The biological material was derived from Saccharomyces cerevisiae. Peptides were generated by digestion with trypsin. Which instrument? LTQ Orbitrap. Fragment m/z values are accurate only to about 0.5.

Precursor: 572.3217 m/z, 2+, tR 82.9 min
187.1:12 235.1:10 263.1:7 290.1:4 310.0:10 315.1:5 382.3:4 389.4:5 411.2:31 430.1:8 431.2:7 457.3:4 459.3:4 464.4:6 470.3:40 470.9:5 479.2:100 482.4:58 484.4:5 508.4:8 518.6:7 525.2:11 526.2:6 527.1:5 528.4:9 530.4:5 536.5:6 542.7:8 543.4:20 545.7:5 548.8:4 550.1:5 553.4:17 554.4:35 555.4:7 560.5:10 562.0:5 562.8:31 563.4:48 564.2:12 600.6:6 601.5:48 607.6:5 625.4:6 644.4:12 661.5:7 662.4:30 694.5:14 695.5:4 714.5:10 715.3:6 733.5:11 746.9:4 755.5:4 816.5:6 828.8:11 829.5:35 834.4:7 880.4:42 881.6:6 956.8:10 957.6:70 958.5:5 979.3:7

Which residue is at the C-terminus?
K = lysine.

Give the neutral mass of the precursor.
1142.629 Da [(m/z − 1.00728) × 2].

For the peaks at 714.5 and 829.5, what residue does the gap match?
With a residue mass of 115.0, aspartate (D) matches the gap of 115.0.

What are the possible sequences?
SVQDILATYK(+6.02) (very high)

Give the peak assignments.
y5 601.5
y6 +I 714.5
y7 +D 829.5
y8 +Q 957.6
y8(2+) 479.2
b2 +SV 187.1
b3 +Q 315.1
b4 +D 430.1
b5 +I 543.4
y4-H2O or y8-H2O(2+) 470.3
precursor-H2O(2+) 563.4
y8+i 958.5

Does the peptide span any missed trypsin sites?
No missed cleavages.

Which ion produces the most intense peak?
m/z 479.2 corresponds to y8(2+), i.e. the last 8 residues (QDILATYK), charge 2+.

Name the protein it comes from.
Protein transport protein SEC24 (SEC24, P40482), residues 678 to 687.